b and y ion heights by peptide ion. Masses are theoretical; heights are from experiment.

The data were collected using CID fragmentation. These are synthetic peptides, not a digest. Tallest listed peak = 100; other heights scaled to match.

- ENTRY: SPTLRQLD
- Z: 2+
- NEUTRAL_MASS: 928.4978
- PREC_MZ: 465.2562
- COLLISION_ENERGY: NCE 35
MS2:
134.045  3 "y1"
185.092  18 "b2"
247.129  10 "y2"
278.166  1 "b5++"
286.140  5 "b3"
322.690  2 "y5++"
342.195  10 "b6++"
373.214  30 "y6++"
375.187  4 "y3"
399.224  100 "b4"
421.740  47 "y7++"
531.289  47 "y4"
555.325  13 "b5"
644.373  32 "y5"
683.383  26 "b6"
745.420  49 "y6"
796.468  14 "b7"
842.473  3 "y7"

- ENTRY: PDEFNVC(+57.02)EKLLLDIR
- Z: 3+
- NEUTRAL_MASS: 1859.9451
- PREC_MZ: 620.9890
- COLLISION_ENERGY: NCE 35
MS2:
213.087  4 "b2"
288.203  56 "y2"
342.130  4 "b3"
403.230  2 "y3"
435.792  1 "y7++"
489.198  3 "b4"
516.314  7 "y4"
580.329  4 "y9++"
603.241  6 "b5"
629.398  8 "y5"
673.326  7 "b11++"
686.884  4 "y11++"
702.309  11 "b6"
729.869  3 "b12++"
742.482  6 "y6"
760.419  15 "y12++"
787.382  100 "b13++"
824.940  29 "y13++"
862.340  2 "b7"
882.453  28 "y14++"
991.383  3 "b8"
1119.478  2 "b9"
1232.562  3 "b10"

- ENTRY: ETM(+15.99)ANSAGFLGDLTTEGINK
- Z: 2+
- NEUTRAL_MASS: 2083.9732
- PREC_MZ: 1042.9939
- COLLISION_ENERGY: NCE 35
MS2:
374.240  4 "y3"
378.133  2 "b3"
431.261  29 "y4"
449.170  3 "b4"
524.269  3 "y10++"
560.304  16 "y5"
563.213  5 "b5"
650.245  8 "b6"
654.346  4 "y12++"
661.352  39 "y6"
682.856  4 "y13++"
718.375  6 "y14++"
721.282  7 "b7"
761.891  14 "y15++"
762.399  51 "y7"
778.304  7 "b8"
818.912  5 "y16++"
854.431  13 "y17++"
875.483  40 "y8"
925.372  12 "b9"
927.949  14 "y18++"
978.473  31 "y19++"
990.510  25 "y9"
1047.532  11 "y10"
1095.478  6 "b11"
1160.616  80 "y11"
1210.505  12 "b12"
1307.684  25 "y12"
1323.589  15 "b13"
1364.706  100 "y13"
1424.636  10 "b14"
1435.743  33 "y14"
1522.775  33 "y15"
1525.684  6 "b15"
1636.818  23 "y16"
1654.726  16 "b16"
1707.855  5 "y17"
1711.748  1 "b17"
1824.832  9 "b18"
1938.875  2 "b19"

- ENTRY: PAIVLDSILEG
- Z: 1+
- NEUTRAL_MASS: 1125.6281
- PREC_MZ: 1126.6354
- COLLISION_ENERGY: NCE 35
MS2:
381.250  4 "b4"
494.334  8 "b5"
609.361  38 "b6"
633.309  1 "y6"
696.393  9 "b7"
809.477  32 "b8"
845.461  3 "y8"
922.561  53 "b9"
1051.603  100 "b10"